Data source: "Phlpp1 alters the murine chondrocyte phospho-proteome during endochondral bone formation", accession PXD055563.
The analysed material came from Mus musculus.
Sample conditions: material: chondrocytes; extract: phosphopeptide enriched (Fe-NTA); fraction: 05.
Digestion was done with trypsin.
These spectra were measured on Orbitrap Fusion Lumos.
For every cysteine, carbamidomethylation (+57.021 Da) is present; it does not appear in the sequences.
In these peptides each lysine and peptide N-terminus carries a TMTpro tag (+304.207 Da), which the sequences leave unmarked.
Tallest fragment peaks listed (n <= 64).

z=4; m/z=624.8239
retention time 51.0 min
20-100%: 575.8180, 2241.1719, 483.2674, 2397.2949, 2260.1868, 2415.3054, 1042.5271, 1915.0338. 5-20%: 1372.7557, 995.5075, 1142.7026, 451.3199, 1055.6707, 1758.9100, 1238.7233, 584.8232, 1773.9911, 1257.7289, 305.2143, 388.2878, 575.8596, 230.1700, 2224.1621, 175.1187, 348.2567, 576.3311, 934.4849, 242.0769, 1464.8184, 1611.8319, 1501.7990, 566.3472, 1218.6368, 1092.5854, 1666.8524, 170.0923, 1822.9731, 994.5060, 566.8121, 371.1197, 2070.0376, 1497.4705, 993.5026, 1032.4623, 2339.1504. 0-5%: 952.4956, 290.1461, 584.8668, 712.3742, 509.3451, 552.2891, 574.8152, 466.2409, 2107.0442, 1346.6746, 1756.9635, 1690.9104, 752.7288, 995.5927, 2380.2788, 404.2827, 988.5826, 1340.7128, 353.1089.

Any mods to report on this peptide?
Yes, specifically phosphorylation on S12.

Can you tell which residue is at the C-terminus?
Arginine (R).

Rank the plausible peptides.
- VGDTEKPEPERS(ph)PPNR	confident

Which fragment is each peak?
mz,ion
175.1187,y1
305.2143,cleaved tag
404.2827,b1
466.2409,y4-NH3
483.2674,y4
552.2891,y5-H3PO4
576.3311,b3
934.4849,y8-H3PO4
1032.4623,y8
1238.7233,b6
1464.8184,b8
1690.9104,b10
1822.9731,y13-H3PO4

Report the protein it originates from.
Splicing factor C9orf78 homolog (Q3TQI7), residues 250 to 265.

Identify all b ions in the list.
b1, b3, b6, b8 and b10.

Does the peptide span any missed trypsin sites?
1 (after R11).